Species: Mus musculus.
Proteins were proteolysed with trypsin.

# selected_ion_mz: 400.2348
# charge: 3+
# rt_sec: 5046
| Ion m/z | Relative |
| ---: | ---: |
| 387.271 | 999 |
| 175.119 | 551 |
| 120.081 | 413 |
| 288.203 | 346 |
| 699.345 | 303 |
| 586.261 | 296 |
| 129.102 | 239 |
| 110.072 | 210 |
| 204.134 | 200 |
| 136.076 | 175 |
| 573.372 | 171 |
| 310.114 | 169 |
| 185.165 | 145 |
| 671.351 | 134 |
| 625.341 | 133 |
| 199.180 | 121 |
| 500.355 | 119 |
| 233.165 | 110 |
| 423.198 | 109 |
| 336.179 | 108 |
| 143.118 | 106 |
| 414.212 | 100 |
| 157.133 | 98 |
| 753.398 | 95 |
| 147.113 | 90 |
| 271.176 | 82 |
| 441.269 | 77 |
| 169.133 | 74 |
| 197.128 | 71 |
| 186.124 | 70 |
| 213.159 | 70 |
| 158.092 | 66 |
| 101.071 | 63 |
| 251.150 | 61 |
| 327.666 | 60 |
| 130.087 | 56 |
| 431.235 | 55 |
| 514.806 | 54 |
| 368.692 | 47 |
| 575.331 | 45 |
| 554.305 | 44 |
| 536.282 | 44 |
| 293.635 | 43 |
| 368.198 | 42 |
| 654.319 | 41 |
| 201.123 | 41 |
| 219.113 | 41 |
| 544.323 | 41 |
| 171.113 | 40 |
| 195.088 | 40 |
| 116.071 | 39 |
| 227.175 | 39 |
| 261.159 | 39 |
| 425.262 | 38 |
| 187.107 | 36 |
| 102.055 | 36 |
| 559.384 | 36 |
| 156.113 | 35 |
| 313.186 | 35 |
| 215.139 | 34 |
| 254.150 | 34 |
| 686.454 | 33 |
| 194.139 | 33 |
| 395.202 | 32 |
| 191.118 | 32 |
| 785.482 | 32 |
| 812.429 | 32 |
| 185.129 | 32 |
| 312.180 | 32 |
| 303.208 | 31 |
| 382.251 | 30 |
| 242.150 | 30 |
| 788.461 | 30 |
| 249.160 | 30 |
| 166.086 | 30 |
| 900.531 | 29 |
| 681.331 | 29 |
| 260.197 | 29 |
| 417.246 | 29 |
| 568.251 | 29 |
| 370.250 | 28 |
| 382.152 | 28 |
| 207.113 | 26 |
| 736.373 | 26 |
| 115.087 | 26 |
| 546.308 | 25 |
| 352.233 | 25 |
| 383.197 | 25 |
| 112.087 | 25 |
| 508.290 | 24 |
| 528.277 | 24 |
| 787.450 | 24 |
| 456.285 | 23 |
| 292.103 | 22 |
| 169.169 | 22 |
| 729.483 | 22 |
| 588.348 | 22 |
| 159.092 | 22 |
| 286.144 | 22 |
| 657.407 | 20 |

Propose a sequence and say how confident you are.
YLHGDLIVIR
Probability: 98%

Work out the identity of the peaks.
y1 +R 175.119, y2 +I 288.203, y3 +V 387.271, y3++ 194.139, y4 +I 500.355, y7 +GDL 785.482, b3 +YLH 414.212, b5 +GD 586.261, b5++ 293.635, b6 +L 699.345, b7 +I 812.429, y1-NH3 158.092, y2-NH3 271.176, b5-H2O 568.251, b6-H2O 681.331, a2 249.160, a6 671.351, internal-IV-CO 185.165, internal-HG 195.088, internal-LI-CO 199.180, internal-IV 213.159, internal-LI 227.175, internal-LH 251.150, internal-HGD 310.114, internal-LHGD 423.198, internal-DLIV 441.269, imm. H 110.072, imm. R-NH3 112.087, imm. Y 136.076

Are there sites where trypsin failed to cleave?
It has none.

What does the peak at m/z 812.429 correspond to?
That's b7 at m/z 812.429, in other words the first 7 residues (YLHGDLI), charge 1+.

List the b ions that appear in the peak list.
b3, b5, b6 and b7.

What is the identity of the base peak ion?
That peak, m/z 387.271, is y3: the last 3 residues (VIR), charge 1+.